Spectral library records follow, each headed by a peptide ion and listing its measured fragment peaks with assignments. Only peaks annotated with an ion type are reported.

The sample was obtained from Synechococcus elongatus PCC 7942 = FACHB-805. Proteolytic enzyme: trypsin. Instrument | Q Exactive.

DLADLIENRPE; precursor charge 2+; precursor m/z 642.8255
112.087	2	immonium R-NH3
157.133	2	int. LA-CO
185.128	3	int. LA
201.123	100	a2
215.139	6	int. IE-CO
225.123	11	int. IE-H2O
229.118	54	b2
243.134	16	int. IE
245.113	15	y2
271.151	3	int. NR
282.144	3	b3-H2O
300.155	15	b3
338.207	6	int. LIE-H2O
342.202	2	int. DLI
356.218	3	int. LIE
397.172	2	b4-H2O
400.193	4	int. ENR
401.215	3	y3
415.182	18	b4
513.276	3	int. IENR
515.257	17	y4
528.265	4	b5
626.289	4	y5-H2O
757.382	32	y6
870.468	17	y7
985.494	21	y8
1056.530	15	y9
Match confidence: 99%